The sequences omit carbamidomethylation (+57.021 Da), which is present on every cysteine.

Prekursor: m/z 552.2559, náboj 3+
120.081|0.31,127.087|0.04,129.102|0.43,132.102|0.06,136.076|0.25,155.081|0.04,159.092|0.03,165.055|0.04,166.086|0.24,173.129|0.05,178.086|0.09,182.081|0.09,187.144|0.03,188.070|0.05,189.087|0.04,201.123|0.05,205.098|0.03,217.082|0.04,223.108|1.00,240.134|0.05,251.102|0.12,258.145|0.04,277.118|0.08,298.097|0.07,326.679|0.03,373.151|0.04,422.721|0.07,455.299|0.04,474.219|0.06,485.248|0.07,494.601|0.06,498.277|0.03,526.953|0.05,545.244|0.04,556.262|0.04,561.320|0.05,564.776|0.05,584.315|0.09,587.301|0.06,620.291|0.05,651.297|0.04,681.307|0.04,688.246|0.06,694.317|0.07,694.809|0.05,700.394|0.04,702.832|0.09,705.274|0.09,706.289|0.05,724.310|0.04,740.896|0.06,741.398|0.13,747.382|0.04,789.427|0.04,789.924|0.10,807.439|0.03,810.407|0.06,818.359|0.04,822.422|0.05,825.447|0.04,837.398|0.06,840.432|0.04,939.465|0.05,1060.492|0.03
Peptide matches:
- SYSEKELICHNQF | 99%
Chemical formula: C72H107N19O24S
Precursor mass error: +0.1 ppm
Share of listed intensity explained: 53%
Backbone bonds with an ion: 8 of 12
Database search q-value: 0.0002
Protein: Peroxisomal multifunctional enzyme type 2 (HSD17B4, P51659)
Location: 447-459
Residues the ladder does not order: S1-Y2, S3-K5, H10-N11
Identified fragments: Imm-F (120.081), Imm-Y (136.076), y1 (166.086), SE-CO internal (189.087), SE internal (217.082), a2 (223.108), EK-H2O internal (240.134), b2 (251.102), EK internal (258.145), y2-NH3 (277.118), CH internal (298.097), SEKE internal (474.219), y4 (545.244), b11++ (681.307), y5-NH3 (688.246), y11-NH3++ (694.317), y11++ (702.832), y5 (705.274), b6 (724.310), y6 (818.359), b7 (837.398), y8 (1060.492)

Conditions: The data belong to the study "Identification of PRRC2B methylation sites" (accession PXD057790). The biological source of the sample is Homo sapiens. Sample conditions: strain: HEK 293T; extract: chymotrypsin digest. Digestion enzyme: chymotrypsin. Run on Q Exactive, fragmented with HCD.